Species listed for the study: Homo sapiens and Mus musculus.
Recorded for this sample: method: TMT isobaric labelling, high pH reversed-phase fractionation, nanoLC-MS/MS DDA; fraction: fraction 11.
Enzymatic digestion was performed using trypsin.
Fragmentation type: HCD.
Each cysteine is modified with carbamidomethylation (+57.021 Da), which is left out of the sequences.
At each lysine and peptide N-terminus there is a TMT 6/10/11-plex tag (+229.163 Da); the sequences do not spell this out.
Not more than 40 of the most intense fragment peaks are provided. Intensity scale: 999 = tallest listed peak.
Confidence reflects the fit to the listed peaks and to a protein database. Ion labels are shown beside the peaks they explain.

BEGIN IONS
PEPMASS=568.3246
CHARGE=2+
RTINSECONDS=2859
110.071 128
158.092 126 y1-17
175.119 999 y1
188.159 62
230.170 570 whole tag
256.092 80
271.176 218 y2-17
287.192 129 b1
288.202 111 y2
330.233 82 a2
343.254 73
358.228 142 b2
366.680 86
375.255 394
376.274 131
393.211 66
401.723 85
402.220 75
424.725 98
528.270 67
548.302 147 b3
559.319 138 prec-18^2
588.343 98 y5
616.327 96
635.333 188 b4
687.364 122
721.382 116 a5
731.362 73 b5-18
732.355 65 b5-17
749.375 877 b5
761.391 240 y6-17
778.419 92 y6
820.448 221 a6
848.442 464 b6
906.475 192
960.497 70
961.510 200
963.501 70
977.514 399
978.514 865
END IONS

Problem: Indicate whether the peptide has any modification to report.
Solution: Yes, record oxidation to kynurenine on W3.

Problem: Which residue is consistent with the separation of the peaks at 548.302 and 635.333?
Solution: Gap of 87.031 observed, consistent with residue mass 87.032 for serine (S).

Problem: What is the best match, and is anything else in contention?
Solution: GAW(+3.99)SNVLR - good

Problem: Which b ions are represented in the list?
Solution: b1, b2, b3, b4, b5 and b6.

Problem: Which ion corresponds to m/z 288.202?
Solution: For m/z 288.202, the assignment is y2: the last 2 residues (LR), charge 1+.

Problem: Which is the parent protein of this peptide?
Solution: ADP/ATP translocase 1 (SLC25A4, P12235, Homo sapiens), residues 273 to 280; it is shared, with other genes numbering 4.